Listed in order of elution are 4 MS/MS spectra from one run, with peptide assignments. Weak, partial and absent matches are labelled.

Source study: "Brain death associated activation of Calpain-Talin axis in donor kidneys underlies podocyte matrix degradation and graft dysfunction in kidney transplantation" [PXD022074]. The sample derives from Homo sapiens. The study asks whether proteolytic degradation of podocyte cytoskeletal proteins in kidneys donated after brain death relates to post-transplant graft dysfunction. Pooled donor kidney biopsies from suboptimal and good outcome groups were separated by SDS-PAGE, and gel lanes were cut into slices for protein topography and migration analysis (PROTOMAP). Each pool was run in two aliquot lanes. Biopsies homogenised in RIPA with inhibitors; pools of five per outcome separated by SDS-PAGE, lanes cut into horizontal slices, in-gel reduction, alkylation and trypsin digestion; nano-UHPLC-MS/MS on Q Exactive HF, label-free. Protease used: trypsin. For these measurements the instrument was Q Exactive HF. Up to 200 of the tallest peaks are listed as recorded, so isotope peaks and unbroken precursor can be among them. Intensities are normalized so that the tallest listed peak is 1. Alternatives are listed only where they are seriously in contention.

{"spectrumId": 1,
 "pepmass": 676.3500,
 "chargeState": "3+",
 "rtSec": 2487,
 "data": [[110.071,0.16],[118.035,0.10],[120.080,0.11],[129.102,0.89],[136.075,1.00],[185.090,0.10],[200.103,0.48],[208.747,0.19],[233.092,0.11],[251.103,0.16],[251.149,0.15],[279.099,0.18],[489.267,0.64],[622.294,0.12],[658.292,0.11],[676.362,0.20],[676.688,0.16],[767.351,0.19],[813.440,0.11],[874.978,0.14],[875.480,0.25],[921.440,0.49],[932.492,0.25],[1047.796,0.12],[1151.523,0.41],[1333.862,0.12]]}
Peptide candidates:
- YDSSLRPLSIKYDPSSAK | tentative
Peak annotations:
imm Y 136.075
y1-H2O 129.102
y5 489.267
b8 932.492
y16^2+ 13C 875.480
y7 767.351
b2 279.099
a2 251.103
y16^2+ 874.978

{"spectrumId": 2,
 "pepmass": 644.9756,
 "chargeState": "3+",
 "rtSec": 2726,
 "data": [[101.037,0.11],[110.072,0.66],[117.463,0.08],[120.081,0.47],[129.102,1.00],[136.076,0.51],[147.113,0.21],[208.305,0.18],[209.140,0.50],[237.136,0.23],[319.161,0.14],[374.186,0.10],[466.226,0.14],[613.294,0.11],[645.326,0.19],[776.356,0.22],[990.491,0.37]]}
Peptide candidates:
- HVENDGYKTIYFFGDK | good
Formula: C90H125N21O27
Share of listed intensity explained: 87%
Species: Homo sapiens
Peak annotations:
y1-H2O 129.102
imm H 110.072
imm Y 136.076
a2 209.140
imm F 120.081
y8 990.491
b2 237.136
y6 776.356
y1 147.113
y4 466.226
y3 319.161
y5 613.294

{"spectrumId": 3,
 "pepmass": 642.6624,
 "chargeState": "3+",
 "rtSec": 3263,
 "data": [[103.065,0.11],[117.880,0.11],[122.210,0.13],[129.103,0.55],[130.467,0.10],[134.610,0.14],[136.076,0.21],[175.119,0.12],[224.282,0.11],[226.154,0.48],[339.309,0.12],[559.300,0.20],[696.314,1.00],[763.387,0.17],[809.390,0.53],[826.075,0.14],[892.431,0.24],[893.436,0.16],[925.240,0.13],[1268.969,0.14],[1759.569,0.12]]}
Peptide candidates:
- YRNFDIPKEMTGIWR | good
Formula: C88H132N24O23S
Share of listed intensity explained: 62%
Species: Homo sapiens
Peak annotations:
b5 696.314
b6 809.390
int PK 226.154
y7 892.431
imm Y 136.076
y9^2+ 559.300
y6 763.387
y7 13C 893.436
y1 175.119

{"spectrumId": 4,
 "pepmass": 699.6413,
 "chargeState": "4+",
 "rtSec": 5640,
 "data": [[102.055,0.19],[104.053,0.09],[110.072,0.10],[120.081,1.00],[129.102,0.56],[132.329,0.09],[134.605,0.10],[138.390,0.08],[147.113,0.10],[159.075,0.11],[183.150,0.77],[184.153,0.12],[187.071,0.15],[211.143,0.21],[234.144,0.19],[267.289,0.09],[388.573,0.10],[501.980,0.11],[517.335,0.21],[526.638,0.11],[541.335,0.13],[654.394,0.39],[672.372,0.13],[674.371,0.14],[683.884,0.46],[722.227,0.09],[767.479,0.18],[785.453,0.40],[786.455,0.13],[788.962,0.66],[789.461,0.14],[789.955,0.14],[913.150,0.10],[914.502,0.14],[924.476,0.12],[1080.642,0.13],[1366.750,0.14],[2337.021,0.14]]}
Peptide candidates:
- KVALEMLFTGEPISAQEALLHGLLSK | good
Formula: C127H211N31O37S
Share of listed intensity explained: 72%
Species: Homo sapiens
Peak annotations:
imm F 120.081
y15^2+ 788.962
y1-H2O 129.102
y13^2+ 683.884
b7 785.453
y6 654.394
y5 517.335
b2-NH3 211.143
y2 234.144
imm E 102.055
y7 767.479
int GE 187.071
y13 1366.750
b8-H2O 914.502
y15^2+ 13C 789.461
b7 13C 786.455
b6 672.372
y10 1080.642
b5 541.335
int TG 159.075
imm H 110.072
y1 147.113
imm M 104.053